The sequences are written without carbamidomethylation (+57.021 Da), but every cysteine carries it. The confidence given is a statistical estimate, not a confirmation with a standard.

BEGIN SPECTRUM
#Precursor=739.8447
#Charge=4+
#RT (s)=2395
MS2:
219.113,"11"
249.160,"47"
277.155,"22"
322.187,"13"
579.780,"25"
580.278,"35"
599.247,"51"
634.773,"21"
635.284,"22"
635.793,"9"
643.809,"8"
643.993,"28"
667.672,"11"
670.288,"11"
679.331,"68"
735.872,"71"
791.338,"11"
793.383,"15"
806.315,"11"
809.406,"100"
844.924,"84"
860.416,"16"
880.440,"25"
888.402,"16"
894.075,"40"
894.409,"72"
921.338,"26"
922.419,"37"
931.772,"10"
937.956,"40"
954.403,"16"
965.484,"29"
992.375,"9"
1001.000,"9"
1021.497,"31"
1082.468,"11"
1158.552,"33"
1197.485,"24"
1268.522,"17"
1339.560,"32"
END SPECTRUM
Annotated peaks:
mz,ion
322.187,y2+ +FR
580.278,y4+ +EE
793.383,y6+ +NV
922.419,y7+ +E
1021.497,y8+ +V
1158.552,y9+ +H
579.780,y9++
643.809,y10++ +Q
735.872,y12++ +LA
809.406,y13++ +F
844.924,y14++ +A
880.440,y15++ +A
937.956,y16++ +D
894.075,y22+++
931.772,y23+++ +L
277.155,b2+ +YL
791.338,b6+
954.403,b7+ +Y
1082.468,b8+ +Q
1197.485,b9+ +D
599.247,b9++
1268.522,b10+ +A
1339.560,b11+ +A
670.288,b11++
249.160,a2+
219.113,internal AF
894.409,y22+++ iso1
Possible peptides:
  YLFDHDYQDAAFLAQHVENVEEFR, probability 99%
Mods: none
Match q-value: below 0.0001
From protein: Putative formate dehydrogenase (FEAC_13830, A0A0D8FUU6)
Residues: 484-507
Measured neutral mass: 2955.350 Da

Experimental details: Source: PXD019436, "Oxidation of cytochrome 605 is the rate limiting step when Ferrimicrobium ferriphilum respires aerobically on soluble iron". Organism: Ferrimicrobium acidiphilum DSM 19497. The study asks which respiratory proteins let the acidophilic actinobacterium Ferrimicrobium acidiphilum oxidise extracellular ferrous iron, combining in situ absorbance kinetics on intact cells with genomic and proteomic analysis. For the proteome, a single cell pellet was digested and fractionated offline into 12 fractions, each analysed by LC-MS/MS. Sample details: strain: DSM 19497; material: cells. Proteins were proteolysed with trypsin. Precursors were fragmented using HCD; instrument: Orbitrap Fusion.